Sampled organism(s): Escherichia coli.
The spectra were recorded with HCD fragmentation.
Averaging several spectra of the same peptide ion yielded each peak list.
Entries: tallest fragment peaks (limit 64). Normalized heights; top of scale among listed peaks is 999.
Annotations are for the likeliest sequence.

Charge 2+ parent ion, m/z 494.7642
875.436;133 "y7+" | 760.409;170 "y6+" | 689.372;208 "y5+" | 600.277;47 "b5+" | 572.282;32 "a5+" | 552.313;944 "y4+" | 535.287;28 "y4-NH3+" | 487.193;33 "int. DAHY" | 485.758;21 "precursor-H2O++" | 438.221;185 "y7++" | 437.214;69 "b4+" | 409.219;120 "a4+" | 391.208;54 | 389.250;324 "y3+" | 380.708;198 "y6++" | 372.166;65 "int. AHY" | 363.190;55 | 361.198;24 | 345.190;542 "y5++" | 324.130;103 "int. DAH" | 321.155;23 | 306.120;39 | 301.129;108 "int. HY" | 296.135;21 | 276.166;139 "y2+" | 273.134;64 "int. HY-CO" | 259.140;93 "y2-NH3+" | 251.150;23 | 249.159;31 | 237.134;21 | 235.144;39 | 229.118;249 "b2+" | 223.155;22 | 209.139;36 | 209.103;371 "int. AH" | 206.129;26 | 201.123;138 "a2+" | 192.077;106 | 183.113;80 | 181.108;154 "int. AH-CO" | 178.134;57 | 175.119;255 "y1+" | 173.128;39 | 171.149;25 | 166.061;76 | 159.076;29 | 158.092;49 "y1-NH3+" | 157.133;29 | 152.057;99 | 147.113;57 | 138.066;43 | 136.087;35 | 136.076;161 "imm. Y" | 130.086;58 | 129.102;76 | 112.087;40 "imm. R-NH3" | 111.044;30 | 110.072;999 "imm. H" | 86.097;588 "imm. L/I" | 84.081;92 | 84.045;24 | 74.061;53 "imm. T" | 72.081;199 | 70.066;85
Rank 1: LDAHYITR
Probability correct: 99%
Alternative assignments: none found
Calculated mass: 987.5138 Da; Bond coverage: 7 of 7; Protein's organism: Escherichia coli